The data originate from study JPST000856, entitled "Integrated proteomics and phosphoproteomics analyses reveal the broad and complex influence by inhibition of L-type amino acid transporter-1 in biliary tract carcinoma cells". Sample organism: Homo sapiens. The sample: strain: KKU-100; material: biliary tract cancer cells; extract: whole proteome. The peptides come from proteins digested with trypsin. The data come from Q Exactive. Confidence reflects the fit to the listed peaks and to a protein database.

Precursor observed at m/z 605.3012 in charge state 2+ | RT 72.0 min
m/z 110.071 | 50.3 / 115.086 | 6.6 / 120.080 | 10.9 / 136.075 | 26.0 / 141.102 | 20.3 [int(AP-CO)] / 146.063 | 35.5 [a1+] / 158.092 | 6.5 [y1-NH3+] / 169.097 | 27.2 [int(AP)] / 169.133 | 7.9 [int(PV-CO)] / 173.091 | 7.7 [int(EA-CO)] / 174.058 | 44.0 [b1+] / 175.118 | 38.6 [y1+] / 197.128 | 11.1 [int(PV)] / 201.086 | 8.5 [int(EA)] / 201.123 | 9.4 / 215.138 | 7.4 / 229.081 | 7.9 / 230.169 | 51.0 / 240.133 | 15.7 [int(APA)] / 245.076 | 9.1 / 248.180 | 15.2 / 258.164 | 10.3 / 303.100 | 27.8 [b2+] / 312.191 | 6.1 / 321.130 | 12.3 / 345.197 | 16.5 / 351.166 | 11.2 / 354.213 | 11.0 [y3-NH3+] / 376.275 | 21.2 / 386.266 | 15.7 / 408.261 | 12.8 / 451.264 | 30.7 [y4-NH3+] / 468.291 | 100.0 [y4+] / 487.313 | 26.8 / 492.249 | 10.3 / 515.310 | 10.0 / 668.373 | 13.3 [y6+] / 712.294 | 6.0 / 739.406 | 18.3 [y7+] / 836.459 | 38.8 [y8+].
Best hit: (+42.01)-MEAPAAEPPVR
Conf.: 99%
Chemical formula: C52H84N14O17S
Calculated mass: 1208.5860 Da
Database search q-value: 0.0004
Source protein: Microtubule cross-linking factor 2 (MTCL2, O94964)
Measured neutral mass: 1208.588 Da
Stretches of unproven order: A6-E7, P8-V10